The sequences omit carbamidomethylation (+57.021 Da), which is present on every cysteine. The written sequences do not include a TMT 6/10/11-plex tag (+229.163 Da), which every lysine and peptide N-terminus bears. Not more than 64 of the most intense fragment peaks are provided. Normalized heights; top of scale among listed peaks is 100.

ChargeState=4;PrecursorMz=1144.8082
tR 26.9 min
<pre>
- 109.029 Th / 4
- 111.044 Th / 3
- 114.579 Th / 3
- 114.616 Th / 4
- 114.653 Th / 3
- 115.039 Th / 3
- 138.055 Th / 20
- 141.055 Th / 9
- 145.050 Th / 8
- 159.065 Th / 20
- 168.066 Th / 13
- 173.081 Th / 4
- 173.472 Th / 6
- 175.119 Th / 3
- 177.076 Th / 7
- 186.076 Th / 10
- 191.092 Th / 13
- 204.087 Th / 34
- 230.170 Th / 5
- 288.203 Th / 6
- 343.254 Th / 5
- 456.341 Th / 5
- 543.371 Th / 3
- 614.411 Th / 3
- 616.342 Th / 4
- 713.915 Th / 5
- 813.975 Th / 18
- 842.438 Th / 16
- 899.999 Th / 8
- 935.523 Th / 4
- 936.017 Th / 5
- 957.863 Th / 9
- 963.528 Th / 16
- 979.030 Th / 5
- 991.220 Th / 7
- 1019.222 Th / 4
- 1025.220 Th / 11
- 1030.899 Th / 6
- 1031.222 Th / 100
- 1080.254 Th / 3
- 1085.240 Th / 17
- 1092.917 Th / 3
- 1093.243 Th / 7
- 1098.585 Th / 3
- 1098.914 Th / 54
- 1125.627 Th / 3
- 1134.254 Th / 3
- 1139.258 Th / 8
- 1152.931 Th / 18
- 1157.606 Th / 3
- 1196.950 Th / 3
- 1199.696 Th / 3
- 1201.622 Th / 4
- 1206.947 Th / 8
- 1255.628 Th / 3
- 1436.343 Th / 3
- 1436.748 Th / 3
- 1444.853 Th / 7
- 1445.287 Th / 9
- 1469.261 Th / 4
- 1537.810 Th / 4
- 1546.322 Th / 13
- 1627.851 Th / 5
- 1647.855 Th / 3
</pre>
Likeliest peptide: LLSAGNFSAGDTVNIKPEQAELR with an N-glycan of about 1687 Da, composition not settled, taking the precursor as the M+1 isotope peak
Estimated confidence: 90%
Measured neutral mass: 4575.204 Da
Identified fragments: oxonium HexNAc fragment 138.055, oxonium HexNAc-2H2O 168.066, y1 175.119, oxonium HexNAc-H2O 186.076, oxonium HexNAc 204.087, tag ion 230.170, y2 288.203, b1 343.254, b2 456.341, b3 543.371, b4 614.411, y5 616.342, y10++ 713.915, y12++ 813.975, y7 842.438, y14++ 899.999, y15++ 935.523, y15++ M+1 936.017, Y0+++ 963.528, y16++ 979.030, Y1+++ 1031.222, Y2+++ 1098.914, Y3+++ 1152.931, y8 1199.696, Y4+++ 1206.947

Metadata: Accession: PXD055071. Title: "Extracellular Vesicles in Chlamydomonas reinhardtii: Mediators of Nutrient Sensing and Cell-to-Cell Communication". This sample is of Chlamydomonas reinhardtii origin. Digestion was done with trypsin. Acquired on Orbitrap Fusion with HCD.